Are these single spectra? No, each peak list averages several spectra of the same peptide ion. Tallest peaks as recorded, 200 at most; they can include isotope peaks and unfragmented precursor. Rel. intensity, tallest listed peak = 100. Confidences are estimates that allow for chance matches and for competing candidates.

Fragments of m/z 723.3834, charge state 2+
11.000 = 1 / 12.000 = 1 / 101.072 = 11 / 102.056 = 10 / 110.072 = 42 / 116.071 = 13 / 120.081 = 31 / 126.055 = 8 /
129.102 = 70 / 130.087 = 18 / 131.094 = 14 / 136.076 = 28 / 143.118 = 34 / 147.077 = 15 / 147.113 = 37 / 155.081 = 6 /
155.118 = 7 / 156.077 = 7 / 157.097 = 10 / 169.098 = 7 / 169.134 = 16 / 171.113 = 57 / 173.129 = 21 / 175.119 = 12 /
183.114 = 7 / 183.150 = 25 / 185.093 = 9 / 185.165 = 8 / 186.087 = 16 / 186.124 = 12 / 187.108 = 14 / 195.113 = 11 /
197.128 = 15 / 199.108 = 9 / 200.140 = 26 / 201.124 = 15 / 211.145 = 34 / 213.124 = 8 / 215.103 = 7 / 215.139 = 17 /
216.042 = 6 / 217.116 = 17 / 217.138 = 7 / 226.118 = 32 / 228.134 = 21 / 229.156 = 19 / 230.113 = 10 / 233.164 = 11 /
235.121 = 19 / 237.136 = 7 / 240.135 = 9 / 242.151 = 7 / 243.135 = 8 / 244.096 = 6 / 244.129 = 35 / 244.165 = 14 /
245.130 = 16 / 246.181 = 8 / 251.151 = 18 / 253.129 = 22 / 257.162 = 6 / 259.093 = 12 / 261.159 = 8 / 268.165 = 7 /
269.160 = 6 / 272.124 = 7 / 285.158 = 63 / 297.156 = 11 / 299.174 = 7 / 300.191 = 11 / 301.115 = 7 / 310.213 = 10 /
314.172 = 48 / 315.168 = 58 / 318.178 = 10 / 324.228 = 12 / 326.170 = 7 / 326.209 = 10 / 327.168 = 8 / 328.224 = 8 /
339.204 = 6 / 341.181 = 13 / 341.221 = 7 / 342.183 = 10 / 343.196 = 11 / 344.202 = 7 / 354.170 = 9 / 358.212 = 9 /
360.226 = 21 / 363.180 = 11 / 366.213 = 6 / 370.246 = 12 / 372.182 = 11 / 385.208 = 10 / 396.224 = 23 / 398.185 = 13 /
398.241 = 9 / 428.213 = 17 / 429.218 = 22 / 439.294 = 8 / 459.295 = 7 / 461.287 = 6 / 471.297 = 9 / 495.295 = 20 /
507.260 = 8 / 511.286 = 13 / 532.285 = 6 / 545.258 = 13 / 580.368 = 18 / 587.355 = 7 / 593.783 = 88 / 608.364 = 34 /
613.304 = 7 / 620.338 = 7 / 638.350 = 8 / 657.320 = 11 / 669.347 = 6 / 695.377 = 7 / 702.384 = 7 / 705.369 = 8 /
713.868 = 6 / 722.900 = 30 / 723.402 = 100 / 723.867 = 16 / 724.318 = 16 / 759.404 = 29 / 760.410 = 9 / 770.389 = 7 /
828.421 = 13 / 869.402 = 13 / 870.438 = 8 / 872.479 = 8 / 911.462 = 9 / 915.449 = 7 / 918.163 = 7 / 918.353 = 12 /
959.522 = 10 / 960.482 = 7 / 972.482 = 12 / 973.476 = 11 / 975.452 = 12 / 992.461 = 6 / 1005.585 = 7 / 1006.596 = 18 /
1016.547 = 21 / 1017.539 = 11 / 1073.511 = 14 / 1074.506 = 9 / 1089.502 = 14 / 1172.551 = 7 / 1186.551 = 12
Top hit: VANL[Dioxidation]GSLGDQVNVK [firm, 99%]
Formula: C60H104N18O23
Monoisotopic mass: 1444.7522 Da
Source protein: Large ribosomal subunit protein bL9 (rplI, P0A7R1)
Residues: 9-22
Species: Escherichia coli
Identified fragments:
y1-H2O	129.102
b3	285.158
b2	171.113
y1	147.113
a2	143.118
y7	759.404
y3	360.226
y10	1016.547
y2-NH3	229.156
y1-NH3	130.087
immonium Q	101.072
y3-NH3	343.196
y10 iso1	1017.539
y9	959.522
y7 iso1	760.410
y8	872.479
y2	246.181
y6	702.384
y5	587.355
y4	459.295
a3	257.162
b7-H2O	669.347

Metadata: Organism(s): Escherichia coli. Ion dissociation was performed by HCD.